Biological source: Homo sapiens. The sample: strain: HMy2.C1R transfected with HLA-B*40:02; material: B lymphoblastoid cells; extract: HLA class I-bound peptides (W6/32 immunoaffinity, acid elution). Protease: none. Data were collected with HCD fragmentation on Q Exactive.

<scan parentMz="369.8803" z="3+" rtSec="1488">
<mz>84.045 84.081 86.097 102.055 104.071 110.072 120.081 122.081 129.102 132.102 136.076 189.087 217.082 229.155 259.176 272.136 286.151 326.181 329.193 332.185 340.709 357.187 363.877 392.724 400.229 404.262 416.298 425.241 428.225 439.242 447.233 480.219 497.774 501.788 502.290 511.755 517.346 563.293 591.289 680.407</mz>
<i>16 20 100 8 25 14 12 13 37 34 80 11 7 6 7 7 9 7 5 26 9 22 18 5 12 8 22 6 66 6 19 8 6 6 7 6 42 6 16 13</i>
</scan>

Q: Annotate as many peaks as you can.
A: 132.102: y1+ | 416.298: y3+ | 517.346: y4+ | 259.176: y4++ | 680.407: y5+ | 340.709: y5++ | 286.151: b2+ | 357.187: b3+ | 428.225: b4+ | 591.289: b5+ | 329.193: a3+ | 400.229: a4+ | 563.293: a5+ | 363.877: prec-H2O+++ | 84.045: imm E-H2O | 84.081: imm K-NH3 | 86.097: imm L/I | 102.055: imm E | 136.076: imm Y

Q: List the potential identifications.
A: REAAYTKRL, probability 0.99

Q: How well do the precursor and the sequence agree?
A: The m/z calculates to 369.8805, so the error is -0.5 ppm.